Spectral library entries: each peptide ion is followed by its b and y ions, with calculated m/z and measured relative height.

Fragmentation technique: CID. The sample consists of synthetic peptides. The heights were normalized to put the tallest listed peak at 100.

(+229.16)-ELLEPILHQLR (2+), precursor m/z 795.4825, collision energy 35
288.203 1 y2
359.213 24 b1
416.262 3 y3
472.297 27 b2
553.320 10 y4
585.381 31 b3
587.855 6 b8(2+)
651.885 21 b9(2+)
666.405 7 y5
708.427 10 b10(2+)
714.424 73 b4
779.489 5 y6
811.476 5 b5
876.541 100 y7
924.560 13 b6
1005.584 35 y8
1037.644 18 b7
1118.668 28 y9
1174.703 6 b8
1231.752 26 y10
1302.762 4 b9
1415.846 8 b10

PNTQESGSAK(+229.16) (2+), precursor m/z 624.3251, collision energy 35
313.151 1 b3
447.313 45 y2
468.253 2 y7(2+)
518.777 10 y8(2+)
534.345 30 y3
570.252 35 b5
575.799 4 y9(2+)
591.366 60 y4
657.284 10 b6
678.398 100 y5
714.305 3 b7
801.337 5 b8
807.441 55 y6
872.374 6 b9
935.500 17 y7
1036.547 25 y8
1150.590 2 y9

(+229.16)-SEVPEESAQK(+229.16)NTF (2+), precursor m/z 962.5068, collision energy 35
317.202 4 b1
446.245 41 b2
545.313 39 b3
642.366 2 b4
690.354 2 y10(2+)
738.435 8 y4
739.888 3 y11(2+)
771.409 11 b5
772.422 15 b10(2+)
804.409 2 y12(2+)
829.443 12 b11(2+)
866.493 12 y5
879.967 34 b12(2+)
900.451 18 b6
937.530 9 y6
987.483 2 b7
1024.562 13 y7
1058.520 5 b8
1153.605 11 y8
1186.579 5 b9
1282.648 3 y9
1379.700 100 y10
1478.769 13 y11
1607.811 4 y12

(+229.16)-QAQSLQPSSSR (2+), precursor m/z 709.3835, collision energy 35
262.151 1 y2
331.167 3 y6(2+)
349.183 3 y3
358.229 33 b1
429.266 18 b2
436.215 2 y4
533.268 52 y5
557.324 25 b3
644.357 28 b4
661.326 17 y6
757.441 27 b5
774.410 25 y7
861.442 28 y8
885.499 100 b6
982.552 1 b7
989.501 23 y9
1060.538 54 y10
1069.584 5 b8
1156.616 3 b9
1243.648 7 b10